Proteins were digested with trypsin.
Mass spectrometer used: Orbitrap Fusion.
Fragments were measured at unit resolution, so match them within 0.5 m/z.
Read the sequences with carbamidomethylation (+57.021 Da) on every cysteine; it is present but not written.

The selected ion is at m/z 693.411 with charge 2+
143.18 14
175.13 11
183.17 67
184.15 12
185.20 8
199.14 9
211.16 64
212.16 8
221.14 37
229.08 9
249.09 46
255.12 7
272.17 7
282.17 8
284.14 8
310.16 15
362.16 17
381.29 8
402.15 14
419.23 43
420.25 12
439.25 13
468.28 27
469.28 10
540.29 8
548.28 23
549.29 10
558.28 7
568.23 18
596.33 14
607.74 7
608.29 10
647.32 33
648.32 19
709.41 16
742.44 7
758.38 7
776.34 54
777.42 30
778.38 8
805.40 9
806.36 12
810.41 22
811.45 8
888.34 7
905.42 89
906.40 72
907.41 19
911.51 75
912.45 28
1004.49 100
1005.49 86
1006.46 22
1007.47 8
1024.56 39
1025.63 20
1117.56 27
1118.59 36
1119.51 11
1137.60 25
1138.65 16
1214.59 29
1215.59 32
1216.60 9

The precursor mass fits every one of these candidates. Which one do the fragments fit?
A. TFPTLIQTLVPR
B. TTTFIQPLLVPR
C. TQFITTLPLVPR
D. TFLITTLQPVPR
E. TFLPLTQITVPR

D. The number of matched b and y ions is 4 for A, 3 for B, 3 for C, 11 for D and 6 for E.

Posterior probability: 0.99
Annotation: 175.13 y_1 | 221.14 a_2 | 249.09 b_2 | 255.12 y_2-NH3 | 272.17 y_2 | 362.16 b_3 | 468.28 y_4 | 469.28 y_4 M+1 | 548.28 a_5 | 558.28 b_5-H2O | 596.33 y_5 | 709.41 y_6 | 810.41 y_7 | 811.45 y_7 M+1 | 911.51 y_8 | 912.45 y_8 M+1 | 1024.56 y_9 | 1025.63 y_9 M+1 | 1137.60 y_10 | 1138.65 y_10 M+1